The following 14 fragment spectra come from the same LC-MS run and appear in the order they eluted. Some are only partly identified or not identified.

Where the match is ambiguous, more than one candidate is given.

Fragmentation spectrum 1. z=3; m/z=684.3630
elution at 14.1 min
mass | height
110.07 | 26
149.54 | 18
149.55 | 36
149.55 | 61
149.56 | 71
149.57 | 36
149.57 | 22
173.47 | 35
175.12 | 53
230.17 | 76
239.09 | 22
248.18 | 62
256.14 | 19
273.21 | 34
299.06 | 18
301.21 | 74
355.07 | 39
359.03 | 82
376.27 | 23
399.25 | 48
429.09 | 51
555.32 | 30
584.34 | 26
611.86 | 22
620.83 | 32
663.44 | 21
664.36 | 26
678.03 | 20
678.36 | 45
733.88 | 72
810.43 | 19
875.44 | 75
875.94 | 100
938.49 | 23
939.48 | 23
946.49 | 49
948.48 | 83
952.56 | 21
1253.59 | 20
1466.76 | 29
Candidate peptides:
1. [+229.1629]-APWPEAAGEDK[+229.1629]QHR at M+1 - low
Assigned peaks:
- imm. H, 110.07
- y1, 175.12
- whole tag, 230.17
- a1, 273.21
- b1, 301.21
- y4 2+, 399.25
- b3, 584.34
- y9 2+, 620.83
- precursor-H2O 3+, 678.03
- precursor-NH3 3+, 678.36
- y11 2+, 733.88
- b5, 810.43
- y13 2+, 875.44
- y13 2+ M+1, 875.94
- b13 2+, 938.49
- b10, 1253.59
- y11, 1466.76

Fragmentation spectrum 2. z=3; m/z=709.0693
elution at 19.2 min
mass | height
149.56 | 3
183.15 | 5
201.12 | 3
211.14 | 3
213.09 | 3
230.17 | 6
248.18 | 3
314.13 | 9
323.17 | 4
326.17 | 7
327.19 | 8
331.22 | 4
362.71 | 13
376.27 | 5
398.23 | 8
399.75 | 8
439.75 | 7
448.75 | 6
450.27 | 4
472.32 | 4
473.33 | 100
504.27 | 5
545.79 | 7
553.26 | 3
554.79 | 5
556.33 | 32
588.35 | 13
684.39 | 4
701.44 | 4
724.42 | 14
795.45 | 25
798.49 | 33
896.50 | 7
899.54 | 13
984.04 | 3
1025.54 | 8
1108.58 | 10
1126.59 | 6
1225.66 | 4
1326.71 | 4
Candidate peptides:
1. [+229.1629]-TPQPAATETVTPLDPK[+229.1629] at M+1 - high
Assigned peaks:
- internal PL-CO, 183.15
- internal TV, 201.12
- internal PL, 211.14
- internal DP, 213.09
- whole tag, 230.17
- internal PQP, 323.17
- internal PLD, 326.17
- b1, 331.22
- y1, 376.27
- y5 2+, 399.75
- y6 2+, 450.27
- y2, 473.33
- b3, 556.33
- y3, 588.35
- y4, 701.44
- b5, 724.42
- b6, 795.45
- y5, 798.49
- b7, 896.50
- y6, 899.54
- b8, 1025.54
- b9-H2O, 1108.58
- b9, 1126.59
- b10, 1225.66
- b11, 1326.71

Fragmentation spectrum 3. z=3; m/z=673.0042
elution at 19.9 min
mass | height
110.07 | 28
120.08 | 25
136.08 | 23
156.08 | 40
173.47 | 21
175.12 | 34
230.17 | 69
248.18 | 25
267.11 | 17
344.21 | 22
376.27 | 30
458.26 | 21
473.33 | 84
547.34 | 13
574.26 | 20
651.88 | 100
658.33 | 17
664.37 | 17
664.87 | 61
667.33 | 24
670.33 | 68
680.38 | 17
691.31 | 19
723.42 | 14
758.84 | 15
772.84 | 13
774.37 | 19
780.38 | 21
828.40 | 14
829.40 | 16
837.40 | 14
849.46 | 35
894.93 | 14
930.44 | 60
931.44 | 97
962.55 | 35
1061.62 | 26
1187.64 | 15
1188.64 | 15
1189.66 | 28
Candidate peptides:
1. [+229.1629]-NNPDGTPAEFSYPK[+229.1629] + a sodium ion in place of a proton (+21.982 Da) (site open) - fairly high
Assigned peaks:
- imm. F, 120.08
- imm. Y, 136.08
- whole tag, 230.17
- b1, 344.21
- y1, 376.27
- b2, 458.26
- y2, 473.33
- precursor-NH3 3+, 667.33
- b4, 670.33
- y4, 723.42
- y12 2+, 780.38
- b6, 828.40
- y13 2+, 837.40

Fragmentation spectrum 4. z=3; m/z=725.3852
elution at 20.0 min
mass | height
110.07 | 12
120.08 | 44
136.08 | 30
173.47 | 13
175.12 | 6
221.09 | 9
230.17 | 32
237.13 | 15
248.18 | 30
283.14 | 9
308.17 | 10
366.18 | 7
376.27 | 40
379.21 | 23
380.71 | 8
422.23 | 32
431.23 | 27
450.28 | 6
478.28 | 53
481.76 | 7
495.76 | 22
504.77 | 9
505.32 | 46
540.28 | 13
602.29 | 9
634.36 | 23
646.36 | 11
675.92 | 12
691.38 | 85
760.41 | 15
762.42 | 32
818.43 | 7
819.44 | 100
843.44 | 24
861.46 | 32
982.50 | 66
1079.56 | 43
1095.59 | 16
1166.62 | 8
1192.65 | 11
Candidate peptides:
1. VHAAVPANTFAIYGAGEEK[+229.1629] - high
Assigned peaks:
- imm. H, 110.07
- imm. F, 120.08
- imm. Y, 136.08
- internal YG, 221.09
- whole tag, 230.17
- b2, 237.13
- internal PAN, 283.14
- b3, 308.17
- y1, 376.27
- b4, 379.21
- b8 2+, 380.71
- b9-H2O 2+, 422.23
- b9 2+, 431.23
- a5, 450.28
- b5, 478.28
- b10-H2O 2+, 495.76
- b10 2+, 504.77
- y2, 505.32
- b11 2+, 540.28
- internal PANTFA, 602.29
- y3, 634.36
- b7, 646.36
- y4, 691.38
- b8, 760.41
- y5, 762.42
- y6, 819.44
- b9-H2O, 843.44
- b9, 861.46
- y7, 982.50
- b11, 1079.56
- y8, 1095.59
- y9, 1166.62
- b12, 1192.65

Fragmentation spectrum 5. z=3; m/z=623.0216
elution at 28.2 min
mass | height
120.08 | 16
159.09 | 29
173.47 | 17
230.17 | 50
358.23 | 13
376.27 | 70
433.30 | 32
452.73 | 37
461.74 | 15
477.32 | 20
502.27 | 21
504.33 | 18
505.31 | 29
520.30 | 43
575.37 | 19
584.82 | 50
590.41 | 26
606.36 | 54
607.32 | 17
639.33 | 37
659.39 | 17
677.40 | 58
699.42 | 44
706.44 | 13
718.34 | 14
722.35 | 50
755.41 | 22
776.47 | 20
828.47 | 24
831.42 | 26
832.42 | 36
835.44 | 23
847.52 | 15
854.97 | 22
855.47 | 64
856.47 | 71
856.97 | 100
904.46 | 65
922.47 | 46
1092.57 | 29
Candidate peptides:
1. [+229.1629]-QLIDEAQLDLTK[+229.1629] with a sodium ion in place of a proton (+21.982 Da) (unlocalised) - fairly high
Assigned peaks:
- whole tag, 230.17
- b1, 358.23
- y1, 376.27
- y2, 477.32
- y7 2+, 520.30
- y8 2+, 584.82
- y3, 590.41
- b4, 699.42
- y11 2+, 755.41
- b5, 828.47

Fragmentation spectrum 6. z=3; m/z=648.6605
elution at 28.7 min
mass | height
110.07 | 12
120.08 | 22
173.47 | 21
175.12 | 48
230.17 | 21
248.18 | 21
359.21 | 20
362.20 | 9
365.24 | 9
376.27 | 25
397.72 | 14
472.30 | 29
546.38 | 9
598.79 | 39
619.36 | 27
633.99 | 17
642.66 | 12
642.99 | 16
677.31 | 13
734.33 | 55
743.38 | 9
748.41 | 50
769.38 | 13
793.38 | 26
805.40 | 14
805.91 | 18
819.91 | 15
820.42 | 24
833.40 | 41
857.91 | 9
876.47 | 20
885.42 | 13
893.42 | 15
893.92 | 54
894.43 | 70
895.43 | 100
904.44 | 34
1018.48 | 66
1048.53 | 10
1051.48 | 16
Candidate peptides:
1. [+229.1629]-EIFEQPESVINTMR + a sodium ion in place of a proton (+21.982 Da) (site open) - fairly high
Assigned peaks:
- imm. F, 120.08
- y1, 175.12
- whole tag, 230.17
- b1, 359.21
- b2, 472.30
- y10 2+, 598.79
- b3, 619.36
- precursor-H2O 3+, 642.66
- precursor-NH3 3+, 642.99
- b4, 748.41
- y13 2+, 793.38
- b5, 876.47
- y9-NH3, 1051.48

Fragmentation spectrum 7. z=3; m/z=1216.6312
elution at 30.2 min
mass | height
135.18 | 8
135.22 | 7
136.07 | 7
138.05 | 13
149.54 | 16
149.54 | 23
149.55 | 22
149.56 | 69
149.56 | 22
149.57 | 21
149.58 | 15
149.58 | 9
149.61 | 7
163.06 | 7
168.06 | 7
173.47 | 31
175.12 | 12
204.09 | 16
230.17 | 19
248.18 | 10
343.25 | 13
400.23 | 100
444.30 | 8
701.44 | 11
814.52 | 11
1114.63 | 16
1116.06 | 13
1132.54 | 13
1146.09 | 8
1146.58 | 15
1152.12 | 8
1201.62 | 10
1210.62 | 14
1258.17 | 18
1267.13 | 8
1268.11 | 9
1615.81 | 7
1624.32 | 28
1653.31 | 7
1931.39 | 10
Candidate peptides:
1. [+229.1629]-LTGSLLQGDYVVTARPTPGFPDGC[+57.0215]ISLSDPQR at M+1 - fairly high
Assigned peaks:
- imm. Y, 136.07
- y1, 175.12
- whole tag, 230.17
- b1, 343.25
- y3, 400.23
- b2, 444.30
- b5, 701.44
- b6, 814.52
- b9, 1114.63
- y10, 1132.54
- b20 2+, 1152.12
- precursor-NH3 3+, 1210.62
- b22 2+, 1258.17
- y23 2+, 1267.13
- b29-NH3 2+, 1615.81
- b29 2+, 1624.32

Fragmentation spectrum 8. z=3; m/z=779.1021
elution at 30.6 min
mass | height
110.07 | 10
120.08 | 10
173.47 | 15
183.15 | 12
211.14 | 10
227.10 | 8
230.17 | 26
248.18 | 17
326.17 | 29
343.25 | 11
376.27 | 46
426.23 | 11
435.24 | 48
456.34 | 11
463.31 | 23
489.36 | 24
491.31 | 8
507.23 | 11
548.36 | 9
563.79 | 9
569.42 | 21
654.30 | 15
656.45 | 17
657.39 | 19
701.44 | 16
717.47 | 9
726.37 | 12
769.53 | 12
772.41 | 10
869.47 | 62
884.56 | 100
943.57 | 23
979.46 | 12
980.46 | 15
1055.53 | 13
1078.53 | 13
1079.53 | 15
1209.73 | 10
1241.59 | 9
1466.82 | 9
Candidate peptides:
1. [+229.1629]-LIISLDPLDAGEPN[+0.9840]GHSK[+229.1629] - high
Assigned peaks:
- imm. H, 110.07
- internal PL-CO, 183.15
- internal PL, 211.14
- internal EP, 227.10
- whole tag, 230.17
- internal LDP, 326.17
- b1, 343.25
- y1, 376.27
- y6-H2O 2+, 426.23
- y6 2+, 435.24
- b2, 456.34
- y2, 463.31
- y9 2+, 563.79
- b3, 569.42
- b4, 656.45
- y4, 657.39
- y12 2+, 726.37
- b5, 769.53
- y5, 772.41
- y6, 869.47
- b6, 884.56
- y8, 1055.53
- b9, 1209.73
- y10, 1241.59
- b12, 1466.82

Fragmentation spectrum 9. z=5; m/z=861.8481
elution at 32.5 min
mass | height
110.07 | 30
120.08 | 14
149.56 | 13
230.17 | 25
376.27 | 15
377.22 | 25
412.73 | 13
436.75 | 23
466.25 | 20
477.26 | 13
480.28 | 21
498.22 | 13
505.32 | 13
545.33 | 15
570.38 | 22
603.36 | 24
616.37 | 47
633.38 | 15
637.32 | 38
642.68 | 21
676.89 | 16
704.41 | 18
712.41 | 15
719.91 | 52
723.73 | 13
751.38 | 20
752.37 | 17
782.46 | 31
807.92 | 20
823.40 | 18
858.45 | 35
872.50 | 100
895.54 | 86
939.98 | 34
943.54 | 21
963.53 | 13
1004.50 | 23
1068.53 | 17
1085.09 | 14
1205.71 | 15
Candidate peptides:
1. [+229.1629]-LMAAHAEQK[+229.1629]PWFGLEQEYTLLDLNDRPYGWPR at M+2 - fairly high
Assigned peaks:
- imm. H, 110.07
- imm. F, 120.08
- whole tag, 230.17
- b5 2+, 377.22
- b6 2+, 412.73
- y7 2+, 466.25
- b7 2+, 477.26
- b9 3+, 480.28
- b3, 545.33
- b4, 616.37
- y10 2+, 637.32
- b13 3+, 642.68
- b9 2+, 719.91
- y12 2+, 751.38
- y13 2+, 807.92
- y14 2+, 858.45
- y15 2+, 939.98
- b13 2+, 963.53
- y16 2+, 1004.50
- y17 2+, 1068.53

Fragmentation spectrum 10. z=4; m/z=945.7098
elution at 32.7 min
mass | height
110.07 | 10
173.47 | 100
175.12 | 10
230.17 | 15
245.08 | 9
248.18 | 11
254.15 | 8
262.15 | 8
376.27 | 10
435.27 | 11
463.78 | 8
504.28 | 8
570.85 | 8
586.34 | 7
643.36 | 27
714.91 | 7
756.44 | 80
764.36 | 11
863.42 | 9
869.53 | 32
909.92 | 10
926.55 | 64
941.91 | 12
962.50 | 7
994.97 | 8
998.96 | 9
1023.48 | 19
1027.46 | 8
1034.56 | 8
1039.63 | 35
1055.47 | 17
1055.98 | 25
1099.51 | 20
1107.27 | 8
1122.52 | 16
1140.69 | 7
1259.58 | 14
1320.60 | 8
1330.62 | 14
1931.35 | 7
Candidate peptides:
1. [+229.1629]-LGDAGLLGITADEDVGGLGM[+15.9949]GYQAHC[+57.0215]VVMEELSR at M+1 - fairly high
Assigned peaks:
- imm. H, 110.07
- y1, 175.12
- whole tag, 230.17
- internal DE, 245.08
- y2, 262.15
- y4, 504.28
- b4, 586.34
- b5, 643.36
- b6, 756.44
- y6, 764.36
- y7, 863.42
- b7, 869.53
- y16-CH4SO 2+, 909.92
- b8, 926.55
- y16 2+, 941.91
- y8, 962.50
- y19-CH4SO 2+, 1023.48
- b9, 1039.63
- y19 2+, 1055.47
- y19 2+ M+1, 1055.98
- y9, 1122.52
- b10, 1140.69
- y10, 1259.58
- y11, 1330.62

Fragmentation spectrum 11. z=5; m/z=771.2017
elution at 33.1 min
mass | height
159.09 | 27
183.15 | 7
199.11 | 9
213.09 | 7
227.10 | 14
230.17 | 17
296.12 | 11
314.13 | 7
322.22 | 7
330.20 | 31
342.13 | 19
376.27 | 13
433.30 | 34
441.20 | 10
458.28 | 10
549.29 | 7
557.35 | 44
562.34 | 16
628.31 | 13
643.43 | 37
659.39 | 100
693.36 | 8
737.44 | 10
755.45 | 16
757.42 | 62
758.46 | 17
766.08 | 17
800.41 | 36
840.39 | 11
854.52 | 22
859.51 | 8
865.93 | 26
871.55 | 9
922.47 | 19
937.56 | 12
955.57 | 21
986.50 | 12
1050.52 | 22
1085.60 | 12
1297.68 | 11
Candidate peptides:
1. [+229.1629]-DIVPTVTWGTSPEDVVPITGC[+57.0215]VPDPESLPEGK[+229.1629] at M+2 - fairly high
Assigned peaks:
- imm. W, 159.09
- internal PT, 199.11
- internal PD, 213.09
- internal PE, 227.10
- whole tag, 230.17
- internal SPE-H2O, 296.12
- internal SPE, 314.13
- y4 2+, 330.20
- internal PED, 342.13
- y1, 376.27
- y2, 433.30
- internal PEDV, 441.20
- b2, 458.28
- b3, 557.35
- y3, 562.34
- internal PITGC[+57.0215]V, 628.31
- y4, 659.39
- b5-H2O, 737.44
- b5, 755.45
- b6, 854.52
- y6, 859.51
- b7-H2O, 937.56
- b7, 955.57
- y8, 1085.60
- y10, 1297.68

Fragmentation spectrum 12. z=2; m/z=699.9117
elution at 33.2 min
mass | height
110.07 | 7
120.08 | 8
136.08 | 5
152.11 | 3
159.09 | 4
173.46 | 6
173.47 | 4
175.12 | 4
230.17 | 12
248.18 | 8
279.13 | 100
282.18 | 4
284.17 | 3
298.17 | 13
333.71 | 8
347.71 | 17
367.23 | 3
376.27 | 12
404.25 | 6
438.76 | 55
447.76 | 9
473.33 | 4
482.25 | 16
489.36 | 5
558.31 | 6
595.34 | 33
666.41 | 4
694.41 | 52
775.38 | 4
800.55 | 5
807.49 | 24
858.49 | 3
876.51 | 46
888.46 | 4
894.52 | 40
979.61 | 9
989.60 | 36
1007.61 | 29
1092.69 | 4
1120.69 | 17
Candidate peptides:
1. [+229.1629]-HDLVISLIPY - high
Assigned peaks:
- imm. H, 110.07
- imm. Y, 136.08
- whole tag, 230.17
- y2, 279.13
- b1, 367.23
- b5 2+, 404.25
- b6-H2O 2+, 438.76
- b6 2+, 447.76
- b2, 482.25
- b3, 595.34
- a4, 666.41
- b4, 694.41
- b5, 807.49
- b6-H2O, 876.51
- b6, 894.52
- a7, 979.61
- b7-H2O, 989.60
- b7, 1007.61
- a8, 1092.69
- b8, 1120.69

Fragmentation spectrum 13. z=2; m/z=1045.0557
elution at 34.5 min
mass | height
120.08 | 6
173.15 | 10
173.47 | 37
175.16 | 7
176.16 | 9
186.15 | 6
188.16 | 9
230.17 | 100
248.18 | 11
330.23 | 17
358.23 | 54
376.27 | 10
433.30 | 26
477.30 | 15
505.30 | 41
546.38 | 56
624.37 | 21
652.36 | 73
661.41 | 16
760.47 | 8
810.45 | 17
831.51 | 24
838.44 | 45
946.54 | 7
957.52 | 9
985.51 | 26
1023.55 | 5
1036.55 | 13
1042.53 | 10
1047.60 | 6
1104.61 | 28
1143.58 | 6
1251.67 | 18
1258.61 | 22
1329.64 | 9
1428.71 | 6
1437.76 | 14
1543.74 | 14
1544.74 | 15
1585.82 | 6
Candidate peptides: not identified

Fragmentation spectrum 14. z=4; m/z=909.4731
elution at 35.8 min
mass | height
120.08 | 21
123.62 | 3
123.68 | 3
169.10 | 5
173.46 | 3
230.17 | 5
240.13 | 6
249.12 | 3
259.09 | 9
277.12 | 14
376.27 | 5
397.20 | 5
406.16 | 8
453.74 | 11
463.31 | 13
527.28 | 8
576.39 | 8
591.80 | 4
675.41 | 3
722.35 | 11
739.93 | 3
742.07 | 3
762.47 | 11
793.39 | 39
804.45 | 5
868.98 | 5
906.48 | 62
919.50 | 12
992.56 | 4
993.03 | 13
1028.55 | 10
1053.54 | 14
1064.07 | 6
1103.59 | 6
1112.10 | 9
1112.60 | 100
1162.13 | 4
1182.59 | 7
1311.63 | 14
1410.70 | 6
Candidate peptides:
1. [+229.1629]-ESFEALFEEVPAAFTEEEK[+229.1629]TEWLSK[+229.1629] at M+1 - high
Assigned peaks:
- imm. F, 120.08
- internal PA, 169.10
- whole tag, 230.17
- internal PAA, 240.13
- internal FT, 249.12
- internal EE, 259.09
- internal FE, 277.12
- y1, 376.27
- internal FEE, 406.16
- y2, 463.31
- y3, 576.39
- y7 2+, 675.41
- b4, 722.35
- y8 2+, 739.93
- y15 3+, 742.07
- y4, 762.47
- b5, 793.39
- y9 2+, 804.45
- y10 2+, 868.98
- b6, 906.48
- y11 2+, 919.50
- y6, 992.56
- y12 2+, 993.03
- y13 2+, 1028.55
- b7, 1053.54
- y14 2+, 1064.07
- y15-H2O 2+, 1103.59
- y15 2+, 1112.60
- y16 2+, 1162.13
- b8, 1182.59
- b9, 1311.63
- b10, 1410.70

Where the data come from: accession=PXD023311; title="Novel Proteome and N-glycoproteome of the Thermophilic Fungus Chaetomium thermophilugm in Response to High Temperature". Sample: Thermochaetoides thermophila. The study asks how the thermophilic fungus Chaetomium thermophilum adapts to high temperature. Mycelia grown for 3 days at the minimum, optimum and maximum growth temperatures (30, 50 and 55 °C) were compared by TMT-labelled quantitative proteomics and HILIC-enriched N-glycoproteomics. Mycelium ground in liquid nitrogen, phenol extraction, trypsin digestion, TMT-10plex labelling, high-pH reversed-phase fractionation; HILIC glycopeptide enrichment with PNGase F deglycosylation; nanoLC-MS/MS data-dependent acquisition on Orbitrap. Experimental condition: strain: CGMCC 3.17990; material: mycelium; medium: CCM medium; time: 3 days growth; temperature: 30, 50 and 55 °C mixed in one TMT set; fraction: 14. Digested with trypsin. Run on Q Exactive Plus, fragmented with HCD.